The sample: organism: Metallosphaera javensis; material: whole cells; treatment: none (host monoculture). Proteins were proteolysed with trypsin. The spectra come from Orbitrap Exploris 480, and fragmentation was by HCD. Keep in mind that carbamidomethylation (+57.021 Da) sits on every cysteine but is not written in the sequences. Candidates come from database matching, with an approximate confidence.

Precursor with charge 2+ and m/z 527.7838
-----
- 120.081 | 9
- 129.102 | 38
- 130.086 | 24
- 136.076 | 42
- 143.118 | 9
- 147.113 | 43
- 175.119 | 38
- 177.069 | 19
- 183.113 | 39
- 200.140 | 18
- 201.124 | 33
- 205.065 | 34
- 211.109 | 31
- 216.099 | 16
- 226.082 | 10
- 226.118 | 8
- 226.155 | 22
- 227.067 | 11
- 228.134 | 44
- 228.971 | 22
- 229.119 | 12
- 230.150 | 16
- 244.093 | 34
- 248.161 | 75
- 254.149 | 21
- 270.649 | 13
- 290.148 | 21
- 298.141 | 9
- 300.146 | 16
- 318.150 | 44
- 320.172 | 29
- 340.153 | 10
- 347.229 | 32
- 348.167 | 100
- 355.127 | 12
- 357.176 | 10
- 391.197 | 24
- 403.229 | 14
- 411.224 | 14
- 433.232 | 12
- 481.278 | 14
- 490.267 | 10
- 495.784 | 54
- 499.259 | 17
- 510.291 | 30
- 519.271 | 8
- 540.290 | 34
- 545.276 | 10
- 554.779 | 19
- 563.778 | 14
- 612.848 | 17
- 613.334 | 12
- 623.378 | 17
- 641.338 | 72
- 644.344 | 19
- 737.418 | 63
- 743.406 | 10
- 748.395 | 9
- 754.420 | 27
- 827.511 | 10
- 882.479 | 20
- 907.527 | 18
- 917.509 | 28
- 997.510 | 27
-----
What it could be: {"M(ox)GINLYVTK": "99%"}
PTMs: oxidation on M1
Formula: C47H79N11O14S
Calculated monoisotopic mass: 1053.5529 Da
Matched intensity: 42%
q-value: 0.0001
Neutral mass: 1053.553 Da
Residues the ladder does not order: none
Peak labels:
248.161	y2
737.418	y6
495.784	precursor-CH4SO(2+)
318.150	b3
147.113	y1
136.076	Y immonium
129.102	y1-H2O
205.065	b2
347.229	y3
510.291	y4
130.086	y1-NH3
391.197	internal NLY
254.149	b3-CH4SO
177.069	a2
644.344	b6-CH4SO
907.527	y8
623.378	y5
230.150	y2-H2O
481.278	b5-CH4SO
545.276	b5
743.406	b7-CH4SO
490.267	internal NLYV
519.271	precursor-NH3(2+)
Probably mixed in: LNEVEDQITHIDR, 3+, precursor 527.93. Ions: y1 175.119, b2 228.134, y2 290.148, b3 357.176, y3 403.229, y4 540.290, y5 641.338, y6 754.420, y7 882.479, y8 997.510